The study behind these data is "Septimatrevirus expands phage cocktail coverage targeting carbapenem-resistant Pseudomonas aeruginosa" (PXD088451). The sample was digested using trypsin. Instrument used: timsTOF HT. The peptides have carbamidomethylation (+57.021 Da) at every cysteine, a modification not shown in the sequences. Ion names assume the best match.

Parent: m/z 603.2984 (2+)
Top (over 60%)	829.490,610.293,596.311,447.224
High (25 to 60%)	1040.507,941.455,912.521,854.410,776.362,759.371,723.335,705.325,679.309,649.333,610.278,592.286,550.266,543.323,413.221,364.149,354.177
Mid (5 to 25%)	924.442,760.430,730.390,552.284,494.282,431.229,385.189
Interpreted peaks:
596.311 y5
759.371 y6
447.224 b4
610.293 b5
854.410 b7
941.455 b8
1040.507 b9
592.286 b5-H2O
431.229 PFSV internal
Potential peptides:
1. AFVEYPFSVF - very strong, 99%
Mods: none; Precursor mass error: +1.5 ppm; Matched intensity: 46%; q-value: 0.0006; Stretches of unproven order: A1-E4, P6-F7